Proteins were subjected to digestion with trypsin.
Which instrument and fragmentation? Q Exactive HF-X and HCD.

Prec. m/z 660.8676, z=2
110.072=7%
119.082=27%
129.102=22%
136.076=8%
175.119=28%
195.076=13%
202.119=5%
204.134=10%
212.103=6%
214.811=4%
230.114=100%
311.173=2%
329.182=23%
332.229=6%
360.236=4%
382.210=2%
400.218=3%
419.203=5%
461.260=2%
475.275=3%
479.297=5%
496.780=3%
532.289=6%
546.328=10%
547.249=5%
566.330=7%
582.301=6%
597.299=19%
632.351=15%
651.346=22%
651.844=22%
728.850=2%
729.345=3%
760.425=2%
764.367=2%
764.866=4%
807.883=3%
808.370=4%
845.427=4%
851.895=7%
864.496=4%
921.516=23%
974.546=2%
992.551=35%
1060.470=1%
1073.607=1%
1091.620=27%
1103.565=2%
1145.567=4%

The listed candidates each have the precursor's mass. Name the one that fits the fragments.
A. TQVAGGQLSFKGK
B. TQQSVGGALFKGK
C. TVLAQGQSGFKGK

A, namely TQVAGGQLSFKGK. Number of matched b and y ions: 13 for A, 6 for B and 3 for C.

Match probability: 99%
Assignments:
- 129.102: y(1)-H2O
- 202.119: a(2)
- 204.134: y(2)
- 212.103: b(2)-H2O
- 230.114: b(2)
- 311.173: b(3)-H2O
- 329.182: b(3)
- 332.229: y(3)
- 382.210: b(4)-H2O
- 400.218: b(4)
- 461.260: y(9)(2+)
- 479.297: y(4)
- 496.780: y(10)(2+)
- 566.330: y(5)
- 864.496: y(8)
- 921.516: y(9)
- 974.546: y(10)-H2O
- 992.551: y(10)
- 1073.607: y(11)-H2O
- 1091.620: y(11)